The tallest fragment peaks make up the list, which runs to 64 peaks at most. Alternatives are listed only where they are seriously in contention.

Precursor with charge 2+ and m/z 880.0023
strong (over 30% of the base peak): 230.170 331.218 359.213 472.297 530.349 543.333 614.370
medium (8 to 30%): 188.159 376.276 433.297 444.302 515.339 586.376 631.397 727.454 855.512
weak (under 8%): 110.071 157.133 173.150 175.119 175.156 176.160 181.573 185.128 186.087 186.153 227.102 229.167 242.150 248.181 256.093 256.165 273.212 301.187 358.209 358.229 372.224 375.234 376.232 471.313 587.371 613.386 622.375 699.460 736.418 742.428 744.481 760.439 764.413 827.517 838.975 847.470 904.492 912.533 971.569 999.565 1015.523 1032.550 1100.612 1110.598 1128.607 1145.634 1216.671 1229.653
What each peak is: 376.276 y1; 433.297 y2; 530.349 y3; 631.397 y4; 760.439 y5; 847.470 y6; 904.492 y7; 1032.550 y8; 1145.634 y9; 1216.671 y10; 359.213 b1; 472.297 b2; 543.333 b3; 614.370 b4; 727.454 b5; 855.512 b6; 912.533 b7; 999.565 b8; 1128.607 b9; 1229.653 b10; 613.386 y4-H2O; 742.428 y5-H2O; 1015.523 y8-NH3; 1110.598 b9-H2O; 331.218 a1; 444.302 a2; 515.339 a3; 586.376 a4; 699.460 a5; 827.517 a6; 971.569 a8; 1100.612 a9; 157.133 int LA-CO; 185.128 int LA; 186.087 int QG; 242.150 int LQ; 256.165 int LAA; 230.170 intact tag
Shortlist:
- (tmt)-ELAALQGSETPGK(tmt)	99%
Modifications: a TMT 6/10/11-plex tag on the N-terminus and a TMT 6/10/11-plex tag on K13 | Molecular formula: C71[13C]8H133N17[15N]2O25 | Monoisotopic mass: 1757.9929 Da | Explained intensity: 87% | Bond coverage: 12 of 12 | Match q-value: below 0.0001 | Taxon: Mus musculus | Measured neutral mass: 1757.990 Da | Residues the ladder does not order: none

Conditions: Material from Mus musculus was analysed. Proteolysis was carried out with trypsin. Mass spectrometer: Orbitrap Eclipse. Fragmentation method: HCD.